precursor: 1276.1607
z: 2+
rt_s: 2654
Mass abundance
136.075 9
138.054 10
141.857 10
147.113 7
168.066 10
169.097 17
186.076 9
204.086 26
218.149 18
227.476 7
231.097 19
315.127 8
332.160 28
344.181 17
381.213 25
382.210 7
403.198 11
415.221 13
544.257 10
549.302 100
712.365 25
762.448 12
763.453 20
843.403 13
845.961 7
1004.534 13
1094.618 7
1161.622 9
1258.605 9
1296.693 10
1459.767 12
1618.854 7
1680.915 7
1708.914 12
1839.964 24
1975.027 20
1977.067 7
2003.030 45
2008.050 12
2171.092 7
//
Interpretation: TELAEPIAIRPTSETVMYPAYAK
ID confidence: 0.99
Modified residues: none
Chemical formula: C115H183N27O36S
Monoisotopic mass: 2550.3040 Da
Precursor mass error: +1.1 ppm
From protein: Bifunctional glutamate/proline--tRNA ligase (EPRS1, A0AAA9TMZ2)
Protein's organism: Bos taurus
Neutral mass: 2550.307 Da
Order not fixed by the main ion series: T1-E2, P6-R10, P11-V16, P19-A20
Explained peaks:
  147.113 y1
  218.149 y2
  381.213 y3
  549.302 y5
  712.365 y6
  843.403 y7
  2008.050 y18
  1004.534 y18++
  231.097 b2
  344.181 b3
  415.221 b4
  544.257 b5
  1094.618 b10
  1708.914 b16
  1839.964 b17
  2003.030 b18
  2171.092 b20
  845.961 b16-H2O++
  1680.915 a16
  1975.027 a18
  169.097 internal-PA
  332.160 internal-TVM
  403.198 internal-PAYA
  136.075 immonium Y

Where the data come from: This one is from Bos taurus. Sample conditions: strain: Holstein; material: rumen epithelium. Cleavage enzyme: trypsin. Peptides were fragmented with HCD and the spectra were recorded on Q Exactive HF.